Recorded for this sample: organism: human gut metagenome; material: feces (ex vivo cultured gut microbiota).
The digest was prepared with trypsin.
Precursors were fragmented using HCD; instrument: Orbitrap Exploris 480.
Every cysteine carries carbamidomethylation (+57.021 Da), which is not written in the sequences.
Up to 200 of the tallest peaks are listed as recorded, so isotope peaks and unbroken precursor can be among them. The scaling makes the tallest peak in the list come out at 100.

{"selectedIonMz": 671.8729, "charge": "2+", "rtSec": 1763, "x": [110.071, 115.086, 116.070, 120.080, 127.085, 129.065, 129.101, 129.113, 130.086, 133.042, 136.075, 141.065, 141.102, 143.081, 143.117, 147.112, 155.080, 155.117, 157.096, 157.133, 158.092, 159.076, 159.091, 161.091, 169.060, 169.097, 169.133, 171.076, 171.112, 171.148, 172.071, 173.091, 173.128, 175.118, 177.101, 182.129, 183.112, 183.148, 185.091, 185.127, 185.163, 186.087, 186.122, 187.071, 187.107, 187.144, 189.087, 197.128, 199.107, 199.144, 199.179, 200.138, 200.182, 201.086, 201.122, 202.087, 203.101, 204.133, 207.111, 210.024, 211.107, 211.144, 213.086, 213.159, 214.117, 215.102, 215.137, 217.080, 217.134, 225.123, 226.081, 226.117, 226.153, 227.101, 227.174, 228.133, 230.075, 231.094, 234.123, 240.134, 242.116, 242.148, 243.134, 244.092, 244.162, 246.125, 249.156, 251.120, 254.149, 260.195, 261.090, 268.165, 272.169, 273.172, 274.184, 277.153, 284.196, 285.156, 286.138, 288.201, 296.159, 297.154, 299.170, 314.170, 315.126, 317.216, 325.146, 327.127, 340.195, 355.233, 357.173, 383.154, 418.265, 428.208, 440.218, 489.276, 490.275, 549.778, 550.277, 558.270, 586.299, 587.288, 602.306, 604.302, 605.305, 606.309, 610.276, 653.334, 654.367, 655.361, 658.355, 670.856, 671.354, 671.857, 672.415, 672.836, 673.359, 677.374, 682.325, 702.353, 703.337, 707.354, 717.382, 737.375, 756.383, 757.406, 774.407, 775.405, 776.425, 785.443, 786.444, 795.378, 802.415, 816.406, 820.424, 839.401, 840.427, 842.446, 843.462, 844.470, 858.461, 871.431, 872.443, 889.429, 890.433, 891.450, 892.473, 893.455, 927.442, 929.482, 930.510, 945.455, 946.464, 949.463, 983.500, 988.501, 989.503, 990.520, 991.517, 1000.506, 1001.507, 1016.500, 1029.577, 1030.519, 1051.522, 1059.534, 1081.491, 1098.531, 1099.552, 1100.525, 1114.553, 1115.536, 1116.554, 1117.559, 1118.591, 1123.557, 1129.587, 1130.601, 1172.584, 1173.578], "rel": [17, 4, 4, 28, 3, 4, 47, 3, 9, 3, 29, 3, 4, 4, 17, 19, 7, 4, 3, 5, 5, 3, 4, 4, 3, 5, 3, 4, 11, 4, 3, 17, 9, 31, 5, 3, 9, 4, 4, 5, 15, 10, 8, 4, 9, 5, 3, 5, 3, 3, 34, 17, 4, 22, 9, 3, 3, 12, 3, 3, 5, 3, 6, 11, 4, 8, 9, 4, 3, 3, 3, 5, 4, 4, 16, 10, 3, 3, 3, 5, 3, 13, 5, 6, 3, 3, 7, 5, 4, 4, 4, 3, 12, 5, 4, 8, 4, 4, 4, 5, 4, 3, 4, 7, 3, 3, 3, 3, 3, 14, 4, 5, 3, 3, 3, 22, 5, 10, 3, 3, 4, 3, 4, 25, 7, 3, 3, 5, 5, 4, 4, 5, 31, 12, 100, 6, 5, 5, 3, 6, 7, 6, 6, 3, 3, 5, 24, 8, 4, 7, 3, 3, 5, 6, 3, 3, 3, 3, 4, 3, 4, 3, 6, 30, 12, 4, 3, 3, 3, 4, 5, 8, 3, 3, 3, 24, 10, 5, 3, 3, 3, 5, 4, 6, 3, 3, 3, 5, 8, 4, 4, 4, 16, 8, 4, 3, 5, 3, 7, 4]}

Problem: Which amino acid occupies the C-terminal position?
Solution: It is arginine (R).

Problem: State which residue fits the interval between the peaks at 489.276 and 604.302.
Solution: Measured gap 115.026 versus residue mass 115.027: a match to asparagine (N) with deamidation.

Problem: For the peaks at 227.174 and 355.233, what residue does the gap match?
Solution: Spacing 128.059 -> glutamine (Q), residue mass 128.059.

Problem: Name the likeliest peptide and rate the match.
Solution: IIQVDGLN[Deamidated]GGVTR
Match confidence: 0.99

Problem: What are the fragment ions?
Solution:
175.118  y1
489.276  y5
604.302  y6
717.382  y7
774.407  y8
889.429  y9
988.501  y10
1116.554  y11
227.174  b2
355.233  b3
158.092  y1-17
549.778  y11-18^2+
199.179  a2
214.117  int GGV
230.075  int N[Deamidated]GG
286.138  int DGL
129.113  imm. R
200.182  a2 M+1
550.277  y11-18^2+ M+1
605.305  y6 M+1
606.309  y6 M+2
775.405  y8 M+1
890.433  y9 M+1
989.503  y10 M+1
1117.559  y11 M+1

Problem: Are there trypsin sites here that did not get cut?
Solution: None were missed.

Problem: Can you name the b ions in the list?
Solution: b2 and b3.

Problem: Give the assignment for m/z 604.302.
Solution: Ion: y6. m/z: 604.302. Corresponds to the last 6 residues (NGGVTR), charge 1+.